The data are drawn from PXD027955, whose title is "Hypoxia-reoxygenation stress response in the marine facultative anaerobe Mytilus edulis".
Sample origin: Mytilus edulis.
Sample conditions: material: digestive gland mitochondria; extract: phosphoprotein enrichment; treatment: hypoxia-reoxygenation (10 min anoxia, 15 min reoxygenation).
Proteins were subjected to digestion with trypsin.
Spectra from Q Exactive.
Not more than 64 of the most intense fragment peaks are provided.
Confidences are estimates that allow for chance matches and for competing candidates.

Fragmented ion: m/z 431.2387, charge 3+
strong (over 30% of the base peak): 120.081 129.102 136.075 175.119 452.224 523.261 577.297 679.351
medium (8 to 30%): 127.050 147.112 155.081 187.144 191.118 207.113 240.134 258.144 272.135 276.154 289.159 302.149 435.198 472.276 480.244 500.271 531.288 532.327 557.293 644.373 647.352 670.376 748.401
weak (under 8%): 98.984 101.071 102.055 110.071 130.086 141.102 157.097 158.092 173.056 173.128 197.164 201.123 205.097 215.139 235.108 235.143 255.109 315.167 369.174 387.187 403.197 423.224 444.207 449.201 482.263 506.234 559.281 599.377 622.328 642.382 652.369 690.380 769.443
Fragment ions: y1 = 175.119; y2 = 289.159; y3 = 452.224; y4 = 523.261; y5 = 622.328; y6 = 679.351; b2 = 258.144; b3 = 387.187; b4 = 500.271; b6 = 670.376; b7 = 769.443; y1-NH3 = 158.092; y2-NH3 = 272.135; y3-NH3 = 435.198; y4-NH3 = 506.234; b2-H2O = 240.134; b3-H2O = 369.174; b4-H2O = 482.263; b6-H2O = 652.369; a4 = 472.276; a6 = 642.382; int GV-CO = 129.102; int GV = 157.097; int AY-CO = 207.113; int AY = 235.108; E immonium = 102.055; Y immonium = 136.075
First choice: KEEILGVAYNR
Probability correct: 0.99
Modified residues: none
Elemental formula: C57H94N16O18
Mass error: +0.8 ppm
Bond coverage: 9 of 10
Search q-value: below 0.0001
Neutral mass: 1290.694 Da